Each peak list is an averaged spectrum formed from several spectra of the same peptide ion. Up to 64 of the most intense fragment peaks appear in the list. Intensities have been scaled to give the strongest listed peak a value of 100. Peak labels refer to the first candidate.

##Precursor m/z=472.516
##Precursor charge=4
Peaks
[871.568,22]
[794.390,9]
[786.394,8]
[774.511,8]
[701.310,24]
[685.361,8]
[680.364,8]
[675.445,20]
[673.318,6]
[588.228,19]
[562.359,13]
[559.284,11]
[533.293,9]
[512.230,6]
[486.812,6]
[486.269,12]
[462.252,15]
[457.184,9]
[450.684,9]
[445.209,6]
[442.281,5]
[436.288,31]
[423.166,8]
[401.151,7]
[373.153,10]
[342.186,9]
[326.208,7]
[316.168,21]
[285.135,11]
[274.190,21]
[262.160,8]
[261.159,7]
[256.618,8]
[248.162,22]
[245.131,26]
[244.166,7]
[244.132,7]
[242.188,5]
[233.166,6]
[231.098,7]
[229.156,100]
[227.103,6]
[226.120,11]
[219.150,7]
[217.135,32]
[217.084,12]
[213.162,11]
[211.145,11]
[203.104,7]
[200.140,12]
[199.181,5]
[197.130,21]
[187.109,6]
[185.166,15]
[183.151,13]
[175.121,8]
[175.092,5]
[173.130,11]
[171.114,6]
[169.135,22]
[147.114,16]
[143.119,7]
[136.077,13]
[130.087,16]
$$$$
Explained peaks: 147.114 [y1 +K], 562.359 [y5], 675.445 [y6 +I], 774.511 [y7 +V], 871.568 [y8 +P], 436.288 [y8^2+], 486.812 [y9^2+ +T], 285.135 [b2 +FH], 457.184 [b4 +GD], 588.228 [b5 +M], 701.310 [b6 +L], 130.087 [y1-NH3], 673.318 [a6]
Proposed peptides:
#1 FHGDMLLTTPVISSLKK: confident, 99%
Modifications: none
Molecular formula: C86H143N21O24S
Explained intensity: 24%
Bonds covered: 10 of 16

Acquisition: Biological source: Escherichia coli. Fragmented using HCD.